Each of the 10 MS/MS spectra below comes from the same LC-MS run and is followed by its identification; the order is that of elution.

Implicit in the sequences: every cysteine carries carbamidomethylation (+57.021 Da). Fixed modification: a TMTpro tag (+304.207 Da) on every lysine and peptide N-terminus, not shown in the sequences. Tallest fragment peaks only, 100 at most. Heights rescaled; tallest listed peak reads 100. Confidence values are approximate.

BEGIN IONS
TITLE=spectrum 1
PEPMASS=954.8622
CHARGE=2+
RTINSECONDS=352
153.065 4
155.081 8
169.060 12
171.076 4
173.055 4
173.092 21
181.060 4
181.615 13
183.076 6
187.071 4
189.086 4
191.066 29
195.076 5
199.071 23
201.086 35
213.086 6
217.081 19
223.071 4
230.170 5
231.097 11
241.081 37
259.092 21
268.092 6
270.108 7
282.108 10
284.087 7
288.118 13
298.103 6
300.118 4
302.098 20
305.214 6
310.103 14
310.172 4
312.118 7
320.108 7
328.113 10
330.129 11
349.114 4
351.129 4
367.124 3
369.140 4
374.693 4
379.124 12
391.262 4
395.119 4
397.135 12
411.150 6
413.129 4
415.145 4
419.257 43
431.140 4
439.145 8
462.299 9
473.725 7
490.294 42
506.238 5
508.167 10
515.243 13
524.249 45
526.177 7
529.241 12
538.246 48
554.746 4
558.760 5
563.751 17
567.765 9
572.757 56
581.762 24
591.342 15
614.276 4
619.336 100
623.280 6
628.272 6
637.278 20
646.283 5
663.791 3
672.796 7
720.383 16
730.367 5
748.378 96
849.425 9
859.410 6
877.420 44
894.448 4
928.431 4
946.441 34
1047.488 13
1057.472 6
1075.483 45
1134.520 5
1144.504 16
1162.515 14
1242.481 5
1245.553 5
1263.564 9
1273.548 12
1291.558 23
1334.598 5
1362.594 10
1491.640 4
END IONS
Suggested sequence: NAEEES[+79.9663]ESEAEEGD (confidence 0.99)
Mods: phosphorylation on S6
Bonds covered: 7 of 13
Taxon: Homo sapiens
Peak annotations: 169.06 (EG-H2O internal) | 173.06 (y2-H2O) | 173.09 (AE-CO internal) | 183.08 (AE-H2O internal) | 187.07 (EG internal) | 189.09 (ES-CO internal) | 191.07 (y2) | 199.07 (ES-H2O internal) | 201.09 (AE internal) | 217.08 (ES internal) | 231.10 (EE-CO internal) | 241.08 (EE-H2O internal) | 259.09 (EE internal) | 270.11 (SEA-H2O internal) | 288.12 (SEA internal) | 302.10 (y3-H2O) | 305.21 (cleaved tag) | 312.12 (AEE-H2O internal) | 320.11 (y3) | 330.13 (AEE internal) | 391.26 (a1) | 419.26 (b1) | 431.14 (y4-H2O) | 462.30 (a2) | 490.29 (b2) | 591.34 (a3) | 619.34 (b3) | 720.38 (a4) | 730.37 (b4-H2O) | 748.38 (b4) | 849.43 (a5) | 859.41 (b5-H2O) | 877.42 (b5) | 946.44 (b6-H3PO4) | 1075.48 (b7-H3PO4) | 1162.52 (b8-H3PO4) | 1242.48 (b8-H2O) | 1291.56 (b9-H3PO4) | 1362.59 (b10-H3PO4) | 1491.64 (b11-H3PO4)

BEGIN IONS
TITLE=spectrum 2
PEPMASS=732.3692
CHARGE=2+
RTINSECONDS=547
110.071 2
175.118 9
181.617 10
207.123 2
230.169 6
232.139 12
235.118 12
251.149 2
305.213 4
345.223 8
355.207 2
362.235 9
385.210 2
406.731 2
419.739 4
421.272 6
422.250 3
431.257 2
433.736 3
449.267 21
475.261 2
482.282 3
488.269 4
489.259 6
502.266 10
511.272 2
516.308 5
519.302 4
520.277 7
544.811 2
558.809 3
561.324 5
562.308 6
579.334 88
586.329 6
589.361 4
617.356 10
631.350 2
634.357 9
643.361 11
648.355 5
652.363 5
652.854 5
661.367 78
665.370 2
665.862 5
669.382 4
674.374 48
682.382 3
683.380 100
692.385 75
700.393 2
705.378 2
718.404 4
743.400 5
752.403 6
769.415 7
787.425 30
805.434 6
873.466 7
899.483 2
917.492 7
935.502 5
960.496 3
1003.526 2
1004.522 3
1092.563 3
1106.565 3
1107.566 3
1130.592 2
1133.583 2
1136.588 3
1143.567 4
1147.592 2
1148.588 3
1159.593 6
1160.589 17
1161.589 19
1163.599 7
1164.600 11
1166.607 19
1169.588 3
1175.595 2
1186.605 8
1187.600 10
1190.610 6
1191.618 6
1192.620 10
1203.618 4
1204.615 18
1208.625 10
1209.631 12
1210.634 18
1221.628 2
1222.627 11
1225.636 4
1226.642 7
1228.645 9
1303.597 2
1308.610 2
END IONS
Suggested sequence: GSPATS[+79.9663]PHLGR (confidence 0.99)
Mods: phosphorylation on S6
Bonds covered: 9 of 10
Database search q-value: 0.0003
Taxon: Homo sapiens
Peak annotations: 110.07 (H immonium) | 175.12 (y1) | 232.14 (y2) | 305.21 (cleaved tag) | 345.22 (y3) | 362.24 (b1) | 421.27 (a2) | 431.26 (b2-H2O) | 449.27 (b2) | 482.28 (y4) | 511.27 (b8-H3PO4 2+) | 562.31 (y5-NH3) | 579.33 (y5) | 589.36 (a4) | 617.36 (b4) | 648.36 (y6-H3PO4) | 683.38 (precursor-H3PO4 2+) | 700.39 (b5-H2O) | 718.40 (b5) | 787.43 (b6-H3PO4) | 917.49 (y9-H3PO4) | 1004.52 (y10-H3PO4)

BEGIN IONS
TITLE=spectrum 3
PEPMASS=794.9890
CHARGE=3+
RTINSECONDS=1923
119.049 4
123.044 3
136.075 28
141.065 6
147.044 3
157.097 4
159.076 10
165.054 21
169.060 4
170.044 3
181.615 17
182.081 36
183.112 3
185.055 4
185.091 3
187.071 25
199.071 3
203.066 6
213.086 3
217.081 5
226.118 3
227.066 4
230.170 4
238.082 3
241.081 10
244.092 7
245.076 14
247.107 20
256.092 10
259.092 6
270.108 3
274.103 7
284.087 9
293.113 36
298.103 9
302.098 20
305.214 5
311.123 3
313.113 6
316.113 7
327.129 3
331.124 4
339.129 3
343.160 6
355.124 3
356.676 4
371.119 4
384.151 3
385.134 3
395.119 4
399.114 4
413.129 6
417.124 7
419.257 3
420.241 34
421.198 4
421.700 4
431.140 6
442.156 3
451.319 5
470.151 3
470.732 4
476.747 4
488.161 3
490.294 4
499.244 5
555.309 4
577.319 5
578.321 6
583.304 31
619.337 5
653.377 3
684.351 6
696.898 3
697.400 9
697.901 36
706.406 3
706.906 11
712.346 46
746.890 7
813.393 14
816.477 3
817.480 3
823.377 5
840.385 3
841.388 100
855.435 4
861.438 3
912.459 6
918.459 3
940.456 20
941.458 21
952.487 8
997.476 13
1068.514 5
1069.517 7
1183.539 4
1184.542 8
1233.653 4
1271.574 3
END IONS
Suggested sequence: DYEEVGADSADGEDEGEEY (confidence 0.99)
Mods: only the fixed ones
Bonds covered: 10 of 18
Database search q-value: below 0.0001
Taxon: Homo sapiens
Peak annotations: 136.08 (Y immonium) | 141.07 (SA-H2O internal) | 157.10 (VG internal) | 159.08 (SA internal) | 182.08 (y1) | 185.06 (DS-H2O internal) | 187.07 (AD internal) | 203.07 (DS internal) | 217.08 (ED-CO internal) | 227.07 (ED-H2O internal) | 241.08 (EE-H2O internal) | 244.09 (GAD internal) | 245.08 (ED internal) | 256.09 (ADS-H2O internal) | 259.09 (EE internal) | 274.10 (ADS internal) | 284.09 (DGE-H2O internal) | 293.11 (y2-H2O) | 298.10 (EGE-H2O internal) | 302.10 (DGE internal) | 305.21 (cleaved tag) | 311.12 (y2) | 316.11 (EGE internal) | 331.12 (GADS internal) | 343.16 (VGAD internal) | 417.12 (DGED internal) | 420.24 (b1) | 431.14 (GEDE internal) | 555.31 (a2) | 583.30 (b2) | 684.35 (a3) | 712.35 (b3) | 813.39 (a4) | 823.38 (b4-H2O) | 841.39 (b4) | 912.46 (a5) | 940.46 (b5) | 941.46 (b5 M+1) | 997.48 (b6) | 1068.51 (b7) | 1183.54 (b8)

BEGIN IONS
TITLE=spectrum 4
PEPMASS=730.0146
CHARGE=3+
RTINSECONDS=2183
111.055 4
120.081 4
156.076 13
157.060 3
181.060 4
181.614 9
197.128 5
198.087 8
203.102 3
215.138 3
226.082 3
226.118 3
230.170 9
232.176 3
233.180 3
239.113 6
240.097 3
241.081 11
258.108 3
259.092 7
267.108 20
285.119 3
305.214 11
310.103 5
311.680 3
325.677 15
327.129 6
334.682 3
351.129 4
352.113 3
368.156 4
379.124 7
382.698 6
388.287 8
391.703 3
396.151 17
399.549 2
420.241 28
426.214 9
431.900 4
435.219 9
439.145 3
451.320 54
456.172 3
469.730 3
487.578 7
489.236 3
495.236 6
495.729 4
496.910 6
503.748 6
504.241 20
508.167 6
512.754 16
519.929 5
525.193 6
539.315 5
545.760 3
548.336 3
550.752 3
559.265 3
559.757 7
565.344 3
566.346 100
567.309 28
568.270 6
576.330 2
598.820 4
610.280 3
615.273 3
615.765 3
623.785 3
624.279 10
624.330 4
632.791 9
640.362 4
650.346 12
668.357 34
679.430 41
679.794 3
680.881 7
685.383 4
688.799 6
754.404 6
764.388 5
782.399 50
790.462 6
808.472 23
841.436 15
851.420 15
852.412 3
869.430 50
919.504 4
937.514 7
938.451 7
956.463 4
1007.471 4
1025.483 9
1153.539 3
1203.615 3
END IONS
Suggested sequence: DFTNSSS[+79.9663]QEEIDK (confidence 0.85); or DFTNSS[+79.9663]SQEEIDK (confidence 0.10)
Mods: phosphorylation on S7
Bonds covered: 11 of 12
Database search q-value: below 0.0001
Taxon: Homo sapiens
Peak annotations (best match): 120.08 (F immonium) | 240.10 (QE-H2O internal) | 241.08 (EE-H2O internal) | 258.11 (QE internal) | 259.09 (EE internal) | 305.21 (cleaved tag) | 420.24 (b1) | 451.32 (y1) | 539.32 (a2) | 548.34 (y2-H2O) | 566.35 (y2) | 567.31 (b2) | 640.36 (a3) | 650.35 (b3-H2O) | 668.36 (b3) | 679.43 (y3) | 754.40 (a4) | 764.39 (b4-H2O) | 782.40 (b4) | 790.46 (y4-H2O) | 808.47 (y4) | 841.44 (a5) | 851.42 (b5-H2O) | 852.41 (b5-NH3) | 869.43 (b5) | 919.50 (y5-H2O) | 937.51 (y5) | 938.45 (b6-H2O) | 956.46 (b6) | 1025.48 (b7-H3PO4) | 1153.54 (b8-H3PO4)

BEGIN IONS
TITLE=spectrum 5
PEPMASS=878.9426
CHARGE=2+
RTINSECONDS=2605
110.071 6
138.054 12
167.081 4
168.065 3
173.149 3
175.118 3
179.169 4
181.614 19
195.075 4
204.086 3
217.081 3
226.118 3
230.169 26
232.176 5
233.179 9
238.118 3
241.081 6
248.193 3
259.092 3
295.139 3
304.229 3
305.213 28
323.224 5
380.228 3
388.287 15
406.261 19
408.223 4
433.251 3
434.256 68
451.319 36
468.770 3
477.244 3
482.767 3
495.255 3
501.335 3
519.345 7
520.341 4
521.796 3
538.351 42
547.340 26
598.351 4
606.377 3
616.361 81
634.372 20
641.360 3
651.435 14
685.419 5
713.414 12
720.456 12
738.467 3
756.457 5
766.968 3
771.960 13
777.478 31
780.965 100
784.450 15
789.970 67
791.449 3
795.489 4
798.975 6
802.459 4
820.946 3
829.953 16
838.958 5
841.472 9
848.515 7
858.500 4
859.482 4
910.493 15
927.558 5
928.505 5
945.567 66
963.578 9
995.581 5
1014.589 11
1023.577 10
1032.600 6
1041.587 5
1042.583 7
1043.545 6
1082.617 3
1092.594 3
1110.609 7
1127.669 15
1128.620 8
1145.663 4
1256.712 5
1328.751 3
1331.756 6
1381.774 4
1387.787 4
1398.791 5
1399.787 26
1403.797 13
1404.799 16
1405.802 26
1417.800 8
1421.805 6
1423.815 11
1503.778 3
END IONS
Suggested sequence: ELS[+79.9663]PAGS[+79.9663]ISK (confidence 0.98)
Mods: phosphorylation on S3 and phosphorylation on S7
Bonds covered: 6 of 9
Taxon: Homo sapiens
Peak annotations: 226.12 (PAG internal) | 305.21 (cleaved tag) | 406.26 (a1) | 434.26 (b1) | 451.32 (y1) | 519.35 (a2) | 520.34 (y2-H2O) | 538.35 (y2) | 547.34 (b2) | 616.36 (b3-H3PO4) | 651.44 (y3) | 713.41 (b4-H3PO4) | 720.46 (y4-H3PO4) | 777.48 (y5-H3PO4) | 784.45 (b5-H3PO4) | 829.95 (precursor-H3PO4 2+) | 841.47 (b6-H3PO4) | 848.52 (y6-H3PO4) | 945.57 (y7-H3PO4) | 1043.55 (y7)

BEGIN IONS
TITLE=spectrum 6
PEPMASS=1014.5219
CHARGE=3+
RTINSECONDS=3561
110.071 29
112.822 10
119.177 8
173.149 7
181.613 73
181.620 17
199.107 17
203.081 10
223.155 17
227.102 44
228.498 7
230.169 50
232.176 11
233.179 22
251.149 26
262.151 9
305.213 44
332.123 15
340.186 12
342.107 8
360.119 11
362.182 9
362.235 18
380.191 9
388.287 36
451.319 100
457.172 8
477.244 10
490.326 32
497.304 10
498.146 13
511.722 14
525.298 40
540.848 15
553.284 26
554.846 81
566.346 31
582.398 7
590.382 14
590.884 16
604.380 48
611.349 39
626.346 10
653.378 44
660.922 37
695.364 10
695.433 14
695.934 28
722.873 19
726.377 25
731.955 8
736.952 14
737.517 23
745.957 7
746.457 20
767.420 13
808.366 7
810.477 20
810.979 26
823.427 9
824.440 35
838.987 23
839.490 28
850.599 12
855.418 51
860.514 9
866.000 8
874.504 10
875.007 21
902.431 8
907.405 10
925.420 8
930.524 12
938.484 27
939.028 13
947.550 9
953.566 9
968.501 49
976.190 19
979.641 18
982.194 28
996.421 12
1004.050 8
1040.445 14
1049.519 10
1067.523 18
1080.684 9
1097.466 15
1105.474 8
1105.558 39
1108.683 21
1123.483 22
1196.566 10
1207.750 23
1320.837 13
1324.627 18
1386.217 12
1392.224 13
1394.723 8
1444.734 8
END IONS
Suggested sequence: KLEEVLS[+79.9663]TEGAEENGNSDK (confidence 0.95); or KLEEVLST[+79.9663]EGAEENGNSDK (confidence 0.05)
Mods: phosphorylation on S7
Bonds covered: 15 of 18
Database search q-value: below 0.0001
Taxon: Homo sapiens
Peak annotations (best match): 305.21 (cleaved tag) | 451.32 (y1) | 490.33 (b3 2+) | 554.85 (b4 2+) | 566.35 (y2) | 604.38 (b5 2+) | 653.38 (y3) | 660.92 (b6 2+) | 695.43 (b7-H3PO4 2+) | 737.52 (b1) | 745.96 (b8-H3PO4 2+) | 767.42 (y4) | 810.48 (b9-H3PO4 2+) | 810.98 (b9-H3PO4 2+ M+1) | 824.44 (y5) | 838.99 (b10-H3PO4 2+) | 839.49 (b10-H3PO4 2+ M+1) | 850.60 (b2) | 874.50 (b11-H3PO4 2+) | 875.01 (b11-H3PO4 2+ M+1) | 938.48 (y6) | 939.03 (b12-H3PO4 2+) | 979.64 (b3) | 1049.52 (y7-H2O) | 1067.52 (y7) | 1080.68 (a4) | 1108.68 (b4) | 1196.57 (y8) | 1207.75 (b5) | 1320.84 (b6) | 1324.63 (y10)

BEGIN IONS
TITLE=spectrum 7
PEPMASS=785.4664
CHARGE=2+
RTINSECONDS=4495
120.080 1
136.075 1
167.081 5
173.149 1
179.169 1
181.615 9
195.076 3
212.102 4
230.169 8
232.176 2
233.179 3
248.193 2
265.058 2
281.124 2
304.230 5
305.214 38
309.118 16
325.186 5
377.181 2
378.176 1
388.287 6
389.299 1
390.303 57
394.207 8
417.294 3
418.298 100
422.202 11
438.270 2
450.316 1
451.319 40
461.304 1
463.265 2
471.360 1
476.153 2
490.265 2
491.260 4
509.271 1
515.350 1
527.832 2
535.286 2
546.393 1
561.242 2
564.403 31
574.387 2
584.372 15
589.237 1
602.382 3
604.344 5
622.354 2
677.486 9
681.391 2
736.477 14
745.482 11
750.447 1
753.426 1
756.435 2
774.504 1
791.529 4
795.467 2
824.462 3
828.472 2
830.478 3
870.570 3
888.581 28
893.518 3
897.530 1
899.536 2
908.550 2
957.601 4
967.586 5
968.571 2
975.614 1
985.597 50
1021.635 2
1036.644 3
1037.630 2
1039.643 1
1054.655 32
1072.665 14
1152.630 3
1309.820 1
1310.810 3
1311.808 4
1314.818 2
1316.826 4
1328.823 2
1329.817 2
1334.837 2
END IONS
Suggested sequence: IPS[+79.9663]PNILK (confidence 0.99)
Mods: phosphorylation on S3
Bonds covered: 7 of 7
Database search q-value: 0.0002
Taxon: Homo sapiens
Peak annotations: 212.10 (PN internal) | 265.06 (PS[+79.9663] internal) | 305.21 (cleaved tag) | 325.19 (PNI internal) | 390.30 (a1) | 418.30 (b1) | 438.27 (PNIL internal) | 451.32 (y1) | 476.15 (PS[+79.9663]PN internal) | 515.35 (b2) | 527.83 (y7-H3PO4 2+) | 546.39 (y2-H2O) | 564.40 (y2) | 584.37 (b3-H3PO4) | 589.24 (PS[+79.9663]PNI internal) | 677.49 (y3) | 736.48 (precursor-H3PO4 2+) | 774.50 (y4-NH3) | 791.53 (y4) | 795.47 (b5-H3PO4) | 888.58 (y5) | 908.55 (b6-H3PO4) | 957.60 (y6-H3PO4) | 1021.64 (b7-H3PO4) | 1054.66 (y7-H3PO4) | 1152.63 (y7)

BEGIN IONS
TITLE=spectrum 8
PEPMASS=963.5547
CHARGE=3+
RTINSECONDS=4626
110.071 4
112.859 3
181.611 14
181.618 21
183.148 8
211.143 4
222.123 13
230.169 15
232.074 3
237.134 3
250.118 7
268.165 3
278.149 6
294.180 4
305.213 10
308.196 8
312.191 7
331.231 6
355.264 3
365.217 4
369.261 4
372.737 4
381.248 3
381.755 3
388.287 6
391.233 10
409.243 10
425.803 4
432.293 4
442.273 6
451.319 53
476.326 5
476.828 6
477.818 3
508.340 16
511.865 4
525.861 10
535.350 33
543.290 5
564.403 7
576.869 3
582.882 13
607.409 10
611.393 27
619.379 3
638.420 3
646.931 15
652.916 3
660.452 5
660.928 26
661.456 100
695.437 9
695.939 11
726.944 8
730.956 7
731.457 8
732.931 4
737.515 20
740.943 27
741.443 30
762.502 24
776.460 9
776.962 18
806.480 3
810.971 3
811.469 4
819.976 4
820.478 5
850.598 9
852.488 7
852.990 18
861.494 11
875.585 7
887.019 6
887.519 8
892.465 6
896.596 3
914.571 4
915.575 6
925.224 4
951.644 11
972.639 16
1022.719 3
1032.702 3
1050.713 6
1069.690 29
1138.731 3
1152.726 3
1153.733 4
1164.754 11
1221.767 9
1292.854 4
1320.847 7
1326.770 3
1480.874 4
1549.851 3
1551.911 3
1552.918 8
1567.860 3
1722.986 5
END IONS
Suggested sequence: KLTVNGVCAST[+79.9663]PPLTPIK (confidence 0.90); or KLTVNGVCAS[+79.9663]TPPLTPIK (confidence 0.10)
Mods: phosphorylation on T11
Bonds covered: 17 of 17
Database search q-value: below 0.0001
Taxon: Homo sapiens
Peak annotations (best match): 183.15 (PL-CO internal) | 211.14 (PL internal) | 232.07 (CA internal) | 294.18 (PLT-H2O internal) | 305.21 (cleaved tag) | 308.20 (PPL internal) | 312.19 (PLT internal) | 331.23 (y3 2+) | 369.26 (b1 2+) | 381.76 (y4 2+) | 409.24 (PPLT internal) | 425.80 (b2 2+) | 451.32 (y1) | 476.33 (b3 2+) | 476.83 (b3 2+ M+1) | 477.82 (y6-H2O 2+) | 525.86 (b4 2+) | 535.35 (y7 2+) | 564.40 (y2) | 576.87 (y8-H3PO4 2+) | 582.88 (b5 2+) | 611.39 (b6 2+) | 619.38 (PPLTPI internal) | 660.93 (b7 2+) | 661.46 (y3) | 737.52 (b1) | 740.94 (b8 2+) | 741.44 (b8 2+ M+1) | 762.50 (y4) | 776.46 (b9 2+) | 810.97 (b10-H2O 2+) | 811.47 (b10-NH3 2+) | 819.98 (b10 2+) | 820.48 (b10 2+ M+1) | 850.60 (b2) | 861.49 (b11-H3PO4 2+) | 875.59 (y5) | 951.64 (b3) | 972.64 (y6) | 1022.72 (a4) | 1032.70 (b4-H2O) | 1050.71 (b4) | 1069.69 (y7) | 1152.73 (y8-H3PO4) | 1153.73 (y8-H3PO4 M+1) | 1164.75 (b5) | 1221.77 (b6) | 1292.85 (a7) | 1320.85 (b7) | 1480.87 (b8) | 1551.91 (b9)

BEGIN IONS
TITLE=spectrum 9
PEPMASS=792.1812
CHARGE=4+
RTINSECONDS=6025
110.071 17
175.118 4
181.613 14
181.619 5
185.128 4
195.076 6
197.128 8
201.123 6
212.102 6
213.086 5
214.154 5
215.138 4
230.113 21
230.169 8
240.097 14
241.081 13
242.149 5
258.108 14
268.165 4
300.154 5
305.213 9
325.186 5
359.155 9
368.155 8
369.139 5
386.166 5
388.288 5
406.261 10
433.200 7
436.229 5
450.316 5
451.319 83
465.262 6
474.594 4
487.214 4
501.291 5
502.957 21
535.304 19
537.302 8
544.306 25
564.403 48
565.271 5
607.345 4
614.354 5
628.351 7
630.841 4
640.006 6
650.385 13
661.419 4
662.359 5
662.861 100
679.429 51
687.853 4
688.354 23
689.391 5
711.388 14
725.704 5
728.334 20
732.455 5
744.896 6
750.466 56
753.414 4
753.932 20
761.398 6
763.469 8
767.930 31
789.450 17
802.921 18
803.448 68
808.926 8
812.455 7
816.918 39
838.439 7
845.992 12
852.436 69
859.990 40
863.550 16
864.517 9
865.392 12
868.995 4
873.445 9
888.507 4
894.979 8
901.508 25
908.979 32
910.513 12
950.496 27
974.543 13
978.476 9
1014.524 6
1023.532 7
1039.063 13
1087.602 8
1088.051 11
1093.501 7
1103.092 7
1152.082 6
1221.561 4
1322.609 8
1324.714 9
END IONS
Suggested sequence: TEPEGLRPAS[+79.9663]PLALTQEQLADLK (confidence 0.99)
Mods: phosphorylation on S10
Bonds covered: 15 of 22
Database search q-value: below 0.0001
Taxon: Homo sapiens
Peak annotations: 185.13 (LA internal) | 197.13 (LT-H2O internal) | 212.10 (TQ-H2O internal) | 214.15 (QL-CO internal) | 215.14 (LT internal) | 230.11 (TQ internal) | 240.10 (QE-H2O internal) | 242.15 (QL internal) | 258.11 (QE internal) | 300.15 (EGL internal) | 305.21 (cleaved tag) | 359.16 (TQE internal) | 368.16 (QEQ-H2O internal) | 386.17 (QEQ internal) | 406.26 (b1) | 451.32 (y1) | 487.21 (TQEQ internal) | 535.30 (b2) | 544.31 (b7 2+) | 564.40 (y2) | 628.35 (b9 2+) | 661.42 (y3-H2O) | 662.86 (b10-H3PO4 2+) | 679.43 (y3) | 711.39 (b11-H3PO4 2+) | 732.46 (y4-H2O) | 750.47 (y4) | 761.40 (b4) | 767.93 (b12-H3PO4 2+) | 803.45 (b13-H3PO4 2+) | 816.92 (b12 2+) | 852.44 (b13 2+) | 859.99 (b14-H3PO4 2+) | 863.55 (y5) | 908.98 (b14 2+) | 910.51 (b15-H3PO4 2+) | 950.50 (b15-H2O 2+) | 974.54 (b16-H3PO4 2+) | 1014.52 (b16-H2O 2+) | 1023.53 (b16 2+) | 1039.06 (b17-H3PO4 2+) | 1087.60 (b7) | 1088.05 (b17 2+) | 1103.09 (b18-H3PO4 2+) | 1152.08 (b18 2+) | 1324.71 (b10-H3PO4)

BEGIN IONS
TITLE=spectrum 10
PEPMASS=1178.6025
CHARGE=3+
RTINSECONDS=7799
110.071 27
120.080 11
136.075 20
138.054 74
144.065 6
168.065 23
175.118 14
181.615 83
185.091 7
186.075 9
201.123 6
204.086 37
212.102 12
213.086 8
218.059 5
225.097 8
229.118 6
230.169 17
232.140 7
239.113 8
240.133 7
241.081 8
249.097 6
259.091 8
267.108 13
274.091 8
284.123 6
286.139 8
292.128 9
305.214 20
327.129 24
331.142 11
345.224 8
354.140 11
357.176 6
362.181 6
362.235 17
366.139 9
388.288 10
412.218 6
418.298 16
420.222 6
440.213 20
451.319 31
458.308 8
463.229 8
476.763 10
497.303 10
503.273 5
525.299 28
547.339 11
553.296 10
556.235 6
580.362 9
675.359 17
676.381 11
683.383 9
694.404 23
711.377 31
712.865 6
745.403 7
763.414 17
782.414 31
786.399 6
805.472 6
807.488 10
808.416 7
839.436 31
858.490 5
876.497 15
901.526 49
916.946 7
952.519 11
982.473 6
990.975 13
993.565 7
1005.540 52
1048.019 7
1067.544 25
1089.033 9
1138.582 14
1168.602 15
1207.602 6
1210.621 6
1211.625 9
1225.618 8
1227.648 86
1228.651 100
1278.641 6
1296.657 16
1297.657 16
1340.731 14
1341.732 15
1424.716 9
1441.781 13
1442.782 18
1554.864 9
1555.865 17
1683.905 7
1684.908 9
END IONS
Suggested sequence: GYWAGLDASAQTTSHELTIPNDLIGCIIGR (confidence 0.99)
Mods: only the fixed ones
Bonds covered: 22 of 29
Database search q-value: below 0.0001
Peak annotations: 110.07 (H immonium) | 136.08 (Y immonium) | 175.12 (y1) | 232.14 (y2) | 286.14 (GLD internal) | 305.21 (cleaved tag) | 327.13 (PND internal) | 331.14 (IGC internal) | 345.22 (y3) | 354.14 (SHE internal) | 357.18 (AGLD internal) | 362.24 (b1) | 440.21 (IPND internal) | 458.31 (y4) | 497.30 (a2) | 525.30 (b2) | 553.30 (PNDLI internal) | 675.36 (y6) | 683.38 (a3) | 711.38 (b3) | 782.41 (b4) | 839.44 (b5) | 901.53 (y8) | 916.95 (b15-H2O 2+) | 952.52 (b6) | 1067.54 (b7) | 1089.03 (b18-NH3 2+) | 1138.58 (b8) | 1207.60 (b9-H2O) | 1210.62 (y11-NH3) | 1211.63 (y11-NH3 M+1) | 1225.62 (b9) | 1227.65 (y11) | 1228.65 (y11 M+1) | 1278.64 (b10-H2O) | 1296.66 (b10) | 1297.66 (b10 M+1) | 1340.73 (y12) | 1341.73 (y12 M+1) | 1424.72 (b11) | 1441.78 (y13) | 1442.78 (y13 M+1) | 1554.86 (y14) | 1555.87 (y14 M+1) | 1683.91 (y15) | 1684.91 (y15 M+1)

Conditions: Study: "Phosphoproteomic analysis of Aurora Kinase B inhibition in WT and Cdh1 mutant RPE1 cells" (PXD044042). Species: Homo sapiens. The study asks how inhibition of Aurora kinase B with barasertib changes protein phosphorylation in wild-type and Cdh1 mutant RPE1 cells. Conditions were multiplexed with TMT16 labelling, and phosphopeptides were enriched and analysed; both runs hold the pooled labelled mix. Sample conditions: strain: RPE1; material: cells; tmt mix: wild type and Cdh1 mutant, barasertib and untreated. Digestion was done with trypsin. For these measurements the instrument was Orbitrap Eclipse and fragmentation was done by HCD.